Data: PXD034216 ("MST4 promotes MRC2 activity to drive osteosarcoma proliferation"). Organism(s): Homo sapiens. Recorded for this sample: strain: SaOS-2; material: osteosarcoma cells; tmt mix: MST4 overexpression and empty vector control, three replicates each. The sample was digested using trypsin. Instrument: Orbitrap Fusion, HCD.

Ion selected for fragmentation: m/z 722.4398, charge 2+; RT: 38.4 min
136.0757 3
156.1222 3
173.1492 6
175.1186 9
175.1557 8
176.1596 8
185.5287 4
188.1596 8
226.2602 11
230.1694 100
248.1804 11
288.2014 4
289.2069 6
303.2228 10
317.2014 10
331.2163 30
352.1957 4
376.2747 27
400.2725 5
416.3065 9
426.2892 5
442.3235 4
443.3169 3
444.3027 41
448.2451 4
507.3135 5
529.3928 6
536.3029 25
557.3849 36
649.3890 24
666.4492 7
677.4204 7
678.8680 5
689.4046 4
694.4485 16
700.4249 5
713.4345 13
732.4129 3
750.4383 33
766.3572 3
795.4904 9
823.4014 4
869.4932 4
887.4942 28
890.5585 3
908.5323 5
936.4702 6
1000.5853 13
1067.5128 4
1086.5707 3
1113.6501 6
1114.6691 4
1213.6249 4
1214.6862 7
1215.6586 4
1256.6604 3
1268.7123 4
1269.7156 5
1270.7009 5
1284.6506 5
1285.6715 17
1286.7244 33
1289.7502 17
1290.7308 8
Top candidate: [TMT6plex]-TLLHTLC[Carbamidomethyl]K[TMT6plex] 0.99
Chemical formula: C59[13C]8H116N14[15N]2O16S
Precursor error: -2.4 ppm
Intensity explained: 62%
Bond coverage: 7 of 7
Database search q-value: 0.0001
Protein match: Cytoskeleton-associated protein 5 (CKAP5, Q14008)
Stretches of unproven order: none
Identified fragments: 376.2747 [y1]; 536.3029 [y2]; 649.3890 [y3]; 750.4383 [y4]; 887.4942 [y5]; 1000.5853 [y6]; 1113.6501 [y7]; 331.2163 [b1]; 444.3027 [b2]; 557.3849 [b3]; 694.4485 [b4]; 795.4904 [b5]; 869.4932 [y5-18]; 426.2892 [b2-18]; 890.5585 [b6-18]; 303.2228 [a1]; 416.3065 [a2]; 529.3928 [a3]; 666.4492 [a4]; 713.4345 [precursor-18^2]; 352.1957 [LHT internal]; 230.1694 [whole tag]